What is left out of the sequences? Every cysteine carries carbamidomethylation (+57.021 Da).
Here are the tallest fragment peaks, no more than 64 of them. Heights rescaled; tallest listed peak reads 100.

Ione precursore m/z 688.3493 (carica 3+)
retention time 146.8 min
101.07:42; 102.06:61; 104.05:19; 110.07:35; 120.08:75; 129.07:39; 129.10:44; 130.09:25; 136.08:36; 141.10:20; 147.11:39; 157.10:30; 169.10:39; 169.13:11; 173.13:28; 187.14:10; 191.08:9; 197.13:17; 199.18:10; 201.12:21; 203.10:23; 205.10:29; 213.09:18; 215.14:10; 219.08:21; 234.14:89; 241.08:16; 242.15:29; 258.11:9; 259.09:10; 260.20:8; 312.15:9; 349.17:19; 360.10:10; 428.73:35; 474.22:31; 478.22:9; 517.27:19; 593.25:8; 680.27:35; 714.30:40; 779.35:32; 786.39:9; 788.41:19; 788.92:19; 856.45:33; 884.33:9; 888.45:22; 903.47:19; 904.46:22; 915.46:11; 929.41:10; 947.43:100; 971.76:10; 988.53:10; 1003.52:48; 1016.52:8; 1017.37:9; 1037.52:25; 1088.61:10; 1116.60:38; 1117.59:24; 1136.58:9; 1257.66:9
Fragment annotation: y1 +K (147.11), y2 +S (234.14), y3 +N[+0.9840] (349.17), y4 +E (478.22), y5 +D (593.25), y6 +S (680.27), y7 +V (779.35), y9 +PA (947.43), y9(2+) (474.22), y16(2+) (903.47), b2 +GA (129.07), b3 +E (258.11), b8 (856.45), b8(2+) (428.73), b9 +F (1003.52), b10 +L (1116.60), b17(2+) (915.46), y1-H2O (129.10), y1-NH3 (130.09), y9-H2O (929.41), a2 (101.07), a10 (1088.61), internal PA-CO (141.10), internal PA (169.10), internal DEN[+0.9840] (360.10), immonium E (102.06), immonium F (120.08)
Call: GAETELVRFLPAVSDEN[+0.9840]SK, confident, 99%
Mods: deamidation on N17; Molecular formula: C89H143N23O33; Calculated mass: 2062.0219 Da; Matched intensity: 58%; Cleavages seen: 12 of 18; Protein: 28S rRNA (cytosine(4447)-C(5))-methyltransferase (NOP2, P46087); Residues: 23-41; Taxon: Homo sapiens; Measured neutral mass: 2062.026 Da

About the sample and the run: organism=Homo sapiens. Recorded for this sample: method: Q Exactive, LC-MS/MS. Peptides were generated by digestion with trypsin. Fragment ions were generated by HCD.